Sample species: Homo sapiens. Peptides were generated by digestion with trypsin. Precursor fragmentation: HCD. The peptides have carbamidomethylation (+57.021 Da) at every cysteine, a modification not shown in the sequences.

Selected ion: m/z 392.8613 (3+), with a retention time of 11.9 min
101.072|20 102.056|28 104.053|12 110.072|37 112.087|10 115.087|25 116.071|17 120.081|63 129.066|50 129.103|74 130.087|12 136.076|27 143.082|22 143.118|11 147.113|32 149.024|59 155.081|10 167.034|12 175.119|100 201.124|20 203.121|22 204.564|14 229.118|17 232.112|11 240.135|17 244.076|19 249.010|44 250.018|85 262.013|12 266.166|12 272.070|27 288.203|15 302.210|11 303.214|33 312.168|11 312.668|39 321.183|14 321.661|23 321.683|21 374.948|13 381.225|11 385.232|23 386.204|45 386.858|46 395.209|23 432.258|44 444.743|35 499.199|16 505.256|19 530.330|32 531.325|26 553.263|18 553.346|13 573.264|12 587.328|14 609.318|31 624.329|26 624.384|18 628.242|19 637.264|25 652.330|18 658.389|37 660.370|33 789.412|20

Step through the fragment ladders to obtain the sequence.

The neutral mass is 1175.562 Da for the 3+ precursor at m/z 392.8613.

Stepping through the y ions from the C-terminus, beginning from water plus a proton (19.018):
y1 175.119: +156.101 = R
y2 303.214: +128.095 = K
y3 432.258: +129.044 = E
y4 531.325: +99.067 = V
y5 660.370: +129.045 = E
y6 789.412: +129.042 = E
From the last y ion to the whole peptide (MH+): 387.16 = residues left unassigned

These singly charged ions give only part of the sequence: {387.16}EEVEKR.

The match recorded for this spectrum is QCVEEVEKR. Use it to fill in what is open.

- QC(+57.02)V: calculated 387.158, observed 387.16
Total: 1175.560 Da calculated, 1175.562 Da from the precursor.

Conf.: secure, 99%
Marked peaks:
- 101.072: a1+
- 102.056: immonium E
- 112.087: immonium R-NH3
- 175.119: y1+
- 266.166: y4++
- 272.070: b2-NH3+
- 303.214: y2+
- 321.683: y5-H2O++
- 386.204: y6-H2O++
- 386.858: p-H2O+++
- 395.209: y6++
- 432.258: y3+
- 444.743: y7++
- 499.199: b4-H2O+
- 531.325: y4+
- 628.242: b5-H2O+
- 660.370: y5+
- 789.412: y6+